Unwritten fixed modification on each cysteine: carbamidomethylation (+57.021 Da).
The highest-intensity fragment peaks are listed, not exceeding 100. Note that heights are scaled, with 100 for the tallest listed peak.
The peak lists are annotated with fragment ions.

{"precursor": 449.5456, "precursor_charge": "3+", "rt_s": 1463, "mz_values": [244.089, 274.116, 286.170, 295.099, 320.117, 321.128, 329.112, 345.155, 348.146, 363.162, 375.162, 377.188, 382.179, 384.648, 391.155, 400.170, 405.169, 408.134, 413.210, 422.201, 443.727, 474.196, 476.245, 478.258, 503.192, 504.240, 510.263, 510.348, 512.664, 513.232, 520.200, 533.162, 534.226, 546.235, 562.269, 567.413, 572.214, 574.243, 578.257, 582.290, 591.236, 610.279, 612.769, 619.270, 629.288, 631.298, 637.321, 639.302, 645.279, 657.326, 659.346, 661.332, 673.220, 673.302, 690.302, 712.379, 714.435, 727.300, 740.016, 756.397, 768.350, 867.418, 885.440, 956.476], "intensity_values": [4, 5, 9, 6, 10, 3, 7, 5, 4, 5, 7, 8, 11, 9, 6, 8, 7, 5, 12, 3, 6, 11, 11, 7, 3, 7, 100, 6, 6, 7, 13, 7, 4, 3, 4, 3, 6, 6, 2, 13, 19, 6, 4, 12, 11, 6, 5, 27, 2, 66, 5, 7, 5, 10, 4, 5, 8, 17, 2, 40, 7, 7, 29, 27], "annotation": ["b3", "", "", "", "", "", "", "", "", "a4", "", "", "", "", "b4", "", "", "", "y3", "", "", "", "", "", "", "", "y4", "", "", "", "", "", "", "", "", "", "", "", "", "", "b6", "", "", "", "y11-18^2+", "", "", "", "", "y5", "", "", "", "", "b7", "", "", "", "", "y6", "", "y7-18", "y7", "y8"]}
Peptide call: ADGFAEVFPEHK [0.99]
Mods: none | Theoretical neutral mass: 1345.6303 Da | Error: -11.3 ppm | Backbone bonds with an ion: 7 of 11 | Protein: Plasma membrane ATPase (PDIGIT_LOCUS4221, A0A9W4U9B9) | Location: 656-667 | Observed mass: 1345.615 Da

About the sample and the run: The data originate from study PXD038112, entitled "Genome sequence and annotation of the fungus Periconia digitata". The sample was prepared from Periconia digitata. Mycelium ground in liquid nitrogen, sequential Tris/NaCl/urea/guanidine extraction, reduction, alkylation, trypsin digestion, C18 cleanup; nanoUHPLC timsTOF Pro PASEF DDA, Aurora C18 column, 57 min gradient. The sample: strain: Y3 (CNCM I-4278); material: mycelium. Protein digestion was performed with trypsin. The instrument in this experiment was timsTOF Pro.